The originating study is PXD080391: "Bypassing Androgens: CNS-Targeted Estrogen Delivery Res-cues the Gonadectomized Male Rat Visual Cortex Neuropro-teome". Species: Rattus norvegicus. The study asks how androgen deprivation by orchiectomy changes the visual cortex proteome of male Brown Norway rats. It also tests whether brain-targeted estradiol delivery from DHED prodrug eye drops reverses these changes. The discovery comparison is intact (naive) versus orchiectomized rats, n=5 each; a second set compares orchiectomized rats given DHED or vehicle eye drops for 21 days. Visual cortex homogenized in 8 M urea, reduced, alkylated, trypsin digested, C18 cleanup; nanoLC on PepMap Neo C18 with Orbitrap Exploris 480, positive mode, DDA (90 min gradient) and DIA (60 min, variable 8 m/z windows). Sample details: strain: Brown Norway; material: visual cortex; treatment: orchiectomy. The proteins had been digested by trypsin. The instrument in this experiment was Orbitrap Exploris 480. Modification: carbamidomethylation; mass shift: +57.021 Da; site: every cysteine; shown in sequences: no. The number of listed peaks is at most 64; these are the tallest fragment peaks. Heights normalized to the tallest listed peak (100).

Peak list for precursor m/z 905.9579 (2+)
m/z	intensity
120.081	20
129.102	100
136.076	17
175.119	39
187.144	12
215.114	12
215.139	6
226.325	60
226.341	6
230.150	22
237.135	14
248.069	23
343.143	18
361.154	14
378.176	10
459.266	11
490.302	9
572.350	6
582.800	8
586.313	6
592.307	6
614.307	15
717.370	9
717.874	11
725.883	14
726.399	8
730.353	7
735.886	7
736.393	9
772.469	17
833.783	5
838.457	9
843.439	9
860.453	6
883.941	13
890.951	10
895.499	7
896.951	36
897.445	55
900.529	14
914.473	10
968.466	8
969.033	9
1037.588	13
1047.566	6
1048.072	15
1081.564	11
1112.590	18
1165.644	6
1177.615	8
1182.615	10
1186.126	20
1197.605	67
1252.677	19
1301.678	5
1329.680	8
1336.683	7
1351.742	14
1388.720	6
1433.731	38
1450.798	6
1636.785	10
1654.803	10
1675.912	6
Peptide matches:
1. CSLPRPWALTFSYGR 0.99
Mass error: +1.5 ppm
Explained intensity: 49%
Bond coverage: 9 of 14
Order not fixed by the main ion series: C1-S2, P4-R5, P6-W7, S12-G14
Fragment ions:
- y1, 175.119
- y6, 730.353
- y7, 843.439
- y8, 914.473
- y10, 1197.605
- y12 2+, 725.883
- b2, 248.069
- b3, 361.154
- b5, 614.307
- b7, 897.445
- b8, 968.466
- b9, 1081.564
- b10, 1182.615
- b11, 1329.680
- b14, 1636.785
- y2-NH3, 215.114
- y3-NH3, 378.176
- y11-NH3, 1336.683
- y12-NH3, 1433.731
- y12-NH3 2+, 717.370
- b3-H2O, 343.143
- b10-H2O 2+, 582.800
- a5, 586.313
- a11, 1301.678
- prec-H2O 2+, 896.951
- imm. F, 120.081
- imm. Y, 136.076
- y12-NH3 2+ M+1, 717.874
Probably mixed in: ITKFESAFLSHVVSQHQSLLGNIR, charge 3, m/z 904.49; its peaks: b2 215.139, y4 459.266, b4 490.302, y5 572.350, y7 772.469, y8 900.529, y9 1037.588, y10 1165.644, y11 1252.677, y12 1351.742